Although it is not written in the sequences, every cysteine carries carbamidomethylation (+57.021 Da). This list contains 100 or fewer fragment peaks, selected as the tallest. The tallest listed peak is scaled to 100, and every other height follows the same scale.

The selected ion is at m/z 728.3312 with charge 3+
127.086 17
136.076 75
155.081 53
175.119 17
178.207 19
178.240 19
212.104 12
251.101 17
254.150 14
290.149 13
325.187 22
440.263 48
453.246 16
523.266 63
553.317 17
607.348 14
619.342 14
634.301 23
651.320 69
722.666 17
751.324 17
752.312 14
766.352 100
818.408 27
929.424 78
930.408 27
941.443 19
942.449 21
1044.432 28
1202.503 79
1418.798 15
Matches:
1. GPVAQPNPGYGTDYDQGYQR, probability 0.99
Modifications: none; Chemical formula: C95H135N27O33; Error: +0.1 ppm; Share of listed intensity explained: 74%; Cleavages seen: 12 of 19; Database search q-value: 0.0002; Protein match: Protein transport protein Sec31A isoform X1 (LOC113497802, A0A7E5VYH3); Protein positions: 802-821; Taxon: Trichoplusia ni; Observed mass: 2181.972 Da
Ions assigned: 127.086: a2, 136.076: Y immonium, 155.081: b2, 175.119: y1, 212.104: int. PN, 254.150: b3, 325.187: b4, 453.246: b5, 523.266: y4, 634.301: y5-NH3, 651.320: y5, 722.666: precursor-NH3^3, 751.324: y13-H2O^2, 766.352: y6, 818.408: b9, 929.424: y7, 1044.432: y8, 1202.503: y10

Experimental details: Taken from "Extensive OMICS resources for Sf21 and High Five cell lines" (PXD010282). The study's record names Spodoptera frugiperda and Trichoplusia ni. Sample conditions: strain: High Five; material: cells; extract: tryptic peptides, high pH reversed-phase prefractionated; method: MaxQuant Andromeda peak list, HCD FTMS. The digest was prepared with trypsin. Fragments with a clear isotope pattern were recalculated as singly charged ions.